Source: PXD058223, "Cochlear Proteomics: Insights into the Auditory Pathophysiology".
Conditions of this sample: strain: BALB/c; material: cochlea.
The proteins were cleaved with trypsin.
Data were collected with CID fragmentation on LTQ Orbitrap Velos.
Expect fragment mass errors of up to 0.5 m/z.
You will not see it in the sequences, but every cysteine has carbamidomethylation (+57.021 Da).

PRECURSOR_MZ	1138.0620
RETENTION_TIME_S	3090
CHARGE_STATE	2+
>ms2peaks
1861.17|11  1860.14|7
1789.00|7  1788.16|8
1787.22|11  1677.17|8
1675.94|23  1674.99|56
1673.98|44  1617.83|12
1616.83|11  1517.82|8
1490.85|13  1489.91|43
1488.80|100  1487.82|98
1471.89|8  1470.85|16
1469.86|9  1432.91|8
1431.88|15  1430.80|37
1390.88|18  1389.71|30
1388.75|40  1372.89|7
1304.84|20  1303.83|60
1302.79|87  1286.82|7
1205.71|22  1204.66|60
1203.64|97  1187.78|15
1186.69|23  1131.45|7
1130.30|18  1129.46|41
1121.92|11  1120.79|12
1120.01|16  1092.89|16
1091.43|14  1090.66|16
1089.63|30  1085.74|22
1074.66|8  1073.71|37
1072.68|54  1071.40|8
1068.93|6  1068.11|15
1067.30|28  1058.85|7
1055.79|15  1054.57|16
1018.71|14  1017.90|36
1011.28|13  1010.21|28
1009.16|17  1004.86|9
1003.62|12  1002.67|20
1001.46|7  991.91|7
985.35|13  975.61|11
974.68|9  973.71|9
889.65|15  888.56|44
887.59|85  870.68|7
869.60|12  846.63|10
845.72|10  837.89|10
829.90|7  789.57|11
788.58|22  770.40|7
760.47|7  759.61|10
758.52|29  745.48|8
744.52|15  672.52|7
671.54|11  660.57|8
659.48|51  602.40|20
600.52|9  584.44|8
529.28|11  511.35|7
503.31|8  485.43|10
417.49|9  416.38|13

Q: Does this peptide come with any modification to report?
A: None to report.

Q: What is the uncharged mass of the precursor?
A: The expression (m/z − 1.00728) × 2 evaluates to 2274.109 Da.

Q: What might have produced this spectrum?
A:
- AAVSCLWGKVNSDEVGGEALGR - 0.99

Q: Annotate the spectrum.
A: 416.38 = y4 | 584.44 = y6-H2O or b6-H2O | 602.40 = y6 or b6 | 659.48 = y7 | 660.57 = y7 iso1 | 744.52 = y15²⁺ | 758.52 = y8 | 759.61 = y8 iso1 | 770.40 = b7-H2O | 788.58 = b7 | 789.57 = b7 iso1 | 869.60 = y9-H2O | 870.68 = y9-H2O iso1 | 887.59 = y9 | 888.56 = y9 iso1 | 973.71 = b9 | 1002.67 = y10 | 1003.62 = y10 iso1 | 1017.90 = y19²⁺ | 1054.57 = b10-H2O | 1067.30 = y20²⁺ | 1072.68 = b10 | 1073.71 = b10 iso1 | 1089.63 = y11 | 1090.66 = y11 iso1 | 1129.46 = precursor-H2O²⁺ | 1186.69 = b11 | 1187.78 = b11 iso1 | 1203.64 = y12 | 1204.66 = y12 iso1 | 1302.79 = y13 | 1303.83 = y13 iso1 | 1388.75 = b13 | 1389.71 = b13 iso1 | 1430.80 = y14 | 1431.88 = y14 iso1 | 1469.86 = y15-H2O | 1470.85 = y15-NH3 | 1471.89 = y15-NH3 iso1 | 1487.82 = y15 | 1488.80 = y15 iso1 | 1517.82 = b14 | 1616.83 = b15 | 1617.83 = b15 iso1 | 1673.98 = y16 | 1674.99 = y16 iso1 | 1860.14 = b18

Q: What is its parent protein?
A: Hemoglobin subunit beta-1 (Hbb-b1, P02088), residues 10 to 31; number of other genes with the same peptide: 3.

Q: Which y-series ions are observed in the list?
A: y4, y7, y8, y9, y10, y11, y12, y13, y14, y15, y16, y19 and y20.

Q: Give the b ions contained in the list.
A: b7, b9, b10, b11, b13, b14, b15 and b18.